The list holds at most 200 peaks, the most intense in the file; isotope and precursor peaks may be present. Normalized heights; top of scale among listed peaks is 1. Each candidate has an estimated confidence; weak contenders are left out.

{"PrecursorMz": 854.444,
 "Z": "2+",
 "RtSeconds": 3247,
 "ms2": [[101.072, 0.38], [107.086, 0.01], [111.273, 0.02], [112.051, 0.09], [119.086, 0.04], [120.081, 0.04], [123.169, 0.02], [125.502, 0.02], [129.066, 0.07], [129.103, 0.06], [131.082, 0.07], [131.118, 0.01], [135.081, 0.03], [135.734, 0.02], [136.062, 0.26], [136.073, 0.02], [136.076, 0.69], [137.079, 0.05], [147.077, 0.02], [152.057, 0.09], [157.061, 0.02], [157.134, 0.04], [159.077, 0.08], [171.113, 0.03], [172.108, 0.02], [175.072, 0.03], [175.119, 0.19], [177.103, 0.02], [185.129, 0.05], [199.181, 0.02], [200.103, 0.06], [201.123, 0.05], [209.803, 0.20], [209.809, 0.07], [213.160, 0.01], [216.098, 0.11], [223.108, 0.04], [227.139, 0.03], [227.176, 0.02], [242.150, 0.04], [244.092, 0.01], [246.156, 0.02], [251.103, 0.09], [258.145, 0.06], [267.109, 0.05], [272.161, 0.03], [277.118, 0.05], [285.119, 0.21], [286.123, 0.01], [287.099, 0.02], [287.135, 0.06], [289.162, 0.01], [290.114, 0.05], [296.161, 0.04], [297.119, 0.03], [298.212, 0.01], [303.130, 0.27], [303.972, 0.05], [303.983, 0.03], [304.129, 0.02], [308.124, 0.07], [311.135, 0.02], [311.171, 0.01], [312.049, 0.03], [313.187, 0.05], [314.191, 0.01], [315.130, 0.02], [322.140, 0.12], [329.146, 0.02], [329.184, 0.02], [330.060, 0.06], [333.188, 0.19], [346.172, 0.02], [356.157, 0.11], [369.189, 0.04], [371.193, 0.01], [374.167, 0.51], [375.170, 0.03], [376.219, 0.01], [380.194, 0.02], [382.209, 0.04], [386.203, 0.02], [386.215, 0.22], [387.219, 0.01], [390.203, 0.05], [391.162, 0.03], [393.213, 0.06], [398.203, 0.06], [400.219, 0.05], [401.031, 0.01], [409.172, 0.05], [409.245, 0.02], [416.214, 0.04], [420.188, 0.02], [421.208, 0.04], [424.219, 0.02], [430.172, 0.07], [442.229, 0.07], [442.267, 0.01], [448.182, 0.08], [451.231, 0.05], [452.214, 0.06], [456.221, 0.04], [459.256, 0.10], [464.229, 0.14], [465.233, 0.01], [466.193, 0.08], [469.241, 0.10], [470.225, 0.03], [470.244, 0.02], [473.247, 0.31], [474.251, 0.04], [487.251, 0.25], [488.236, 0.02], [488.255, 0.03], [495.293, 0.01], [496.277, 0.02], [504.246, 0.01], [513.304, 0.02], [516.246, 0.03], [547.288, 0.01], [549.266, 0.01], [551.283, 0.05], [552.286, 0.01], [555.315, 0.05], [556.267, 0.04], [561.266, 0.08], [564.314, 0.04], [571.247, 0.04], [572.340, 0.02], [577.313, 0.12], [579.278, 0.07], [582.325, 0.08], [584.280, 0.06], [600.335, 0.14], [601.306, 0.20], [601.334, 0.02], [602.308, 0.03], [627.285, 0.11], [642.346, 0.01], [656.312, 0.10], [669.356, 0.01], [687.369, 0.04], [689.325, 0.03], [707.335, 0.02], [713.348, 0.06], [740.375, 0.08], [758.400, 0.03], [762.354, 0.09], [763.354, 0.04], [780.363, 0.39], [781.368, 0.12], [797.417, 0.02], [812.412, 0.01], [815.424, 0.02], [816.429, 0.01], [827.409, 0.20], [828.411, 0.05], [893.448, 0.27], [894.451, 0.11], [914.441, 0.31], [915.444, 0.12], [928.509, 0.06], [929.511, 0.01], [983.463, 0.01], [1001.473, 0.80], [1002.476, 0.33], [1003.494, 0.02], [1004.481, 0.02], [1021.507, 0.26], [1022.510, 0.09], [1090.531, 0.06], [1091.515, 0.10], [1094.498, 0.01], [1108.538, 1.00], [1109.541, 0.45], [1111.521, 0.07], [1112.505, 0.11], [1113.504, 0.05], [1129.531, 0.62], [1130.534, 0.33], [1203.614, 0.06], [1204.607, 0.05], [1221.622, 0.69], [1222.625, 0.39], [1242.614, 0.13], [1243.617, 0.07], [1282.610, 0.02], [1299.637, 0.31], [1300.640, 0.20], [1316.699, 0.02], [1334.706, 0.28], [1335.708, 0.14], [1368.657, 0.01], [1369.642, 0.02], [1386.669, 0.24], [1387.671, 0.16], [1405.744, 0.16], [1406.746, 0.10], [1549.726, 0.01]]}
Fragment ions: nothing assigned
Plausible peptides: no confident match
Observed mass: 1706.873 Da

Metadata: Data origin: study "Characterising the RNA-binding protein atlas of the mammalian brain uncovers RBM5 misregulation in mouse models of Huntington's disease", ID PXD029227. The material is from Mus musculus. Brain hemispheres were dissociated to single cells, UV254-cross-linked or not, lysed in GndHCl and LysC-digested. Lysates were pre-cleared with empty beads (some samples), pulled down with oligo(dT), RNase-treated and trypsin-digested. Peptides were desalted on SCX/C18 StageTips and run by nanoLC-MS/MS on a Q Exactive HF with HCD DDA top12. Sample details: material: brain hemisphere dissociated cells; genotype: wild type (R6/2 littermate); treatment: UV cross-linked (254 nm); extract: oligo(dT) pull-down of RNA-bound peptides; method: Q Exactive HF, C18 nanoLC, DDA. Digestion protease: trypsin. MS2 fragmentation method: HCD.